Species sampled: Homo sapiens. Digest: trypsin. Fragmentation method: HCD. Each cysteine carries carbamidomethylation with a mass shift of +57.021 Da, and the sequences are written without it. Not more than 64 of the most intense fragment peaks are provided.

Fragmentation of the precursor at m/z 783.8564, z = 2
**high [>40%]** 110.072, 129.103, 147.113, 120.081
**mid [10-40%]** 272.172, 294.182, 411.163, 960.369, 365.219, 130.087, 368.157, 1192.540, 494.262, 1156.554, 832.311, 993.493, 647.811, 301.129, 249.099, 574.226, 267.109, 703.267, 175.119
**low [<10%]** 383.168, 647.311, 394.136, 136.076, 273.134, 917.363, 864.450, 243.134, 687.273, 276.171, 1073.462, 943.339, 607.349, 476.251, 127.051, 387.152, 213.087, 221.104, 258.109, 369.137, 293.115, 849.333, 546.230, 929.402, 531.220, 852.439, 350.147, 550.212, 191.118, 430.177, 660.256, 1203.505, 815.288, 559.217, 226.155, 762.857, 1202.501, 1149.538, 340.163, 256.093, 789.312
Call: (+43.01)-TEHYEEQIEAFK
Estimated probability: 0.99
Other contenders: n/a
Mods: carbamylation on the N-terminus | Elemental formula: C69H99N17O25 | Theoretical neutral mass: 1565.6998 Da | Mass error: -1.0 ppm | Bond coverage: 10 of 11 | Protein match: Complement component C9 (C9, P02748) | Residues: 214-225 | Species: Homo sapiens | Measured neutral mass: 1565.698 Da | Residues whose order the peaks leave open: T1-E2
Ions assigned: {"imm. H": 110.07, "imm. F": 120.08, "y1-H2O+": 129.10, "y1-NH3+": 130.09, "imm. Y": 136.08, "y1+": 147.11, "int(IE)": 243.13, "int(EH-H2O)": 249.10, "b2-H2O+": 256.09, "int(EQ)": 258.11, "int(EH)": 267.11, "int(HY-CO)": 273.13, "y2-H2O+": 276.17, "int(YE)": 293.12, "y2+": 294.18, "int(HY)": 301.13, "y3+": 365.22, "a3+": 383.17, "int(EEQ)": 387.15, "b3+": 411.16, "y4-H2O+": 476.25, "y4+": 494.26, "a4+": 546.23, "int(YEEQ)": 550.21, "int(EHYE)": 559.22, "b4+": 574.23, "y5+": 607.35, "y10++": 647.31, "y10++ 13C": 647.81, "b5+": 703.27, "b6+": 832.31, "y7+": 864.45, "b7-NH3+": 943.34, "b7+": 960.37, "y8+": 993.49, "b8+": 1073.46, "y9+": 1156.55, "b9+": 1202.50, "b9+ 13C": 1203.51}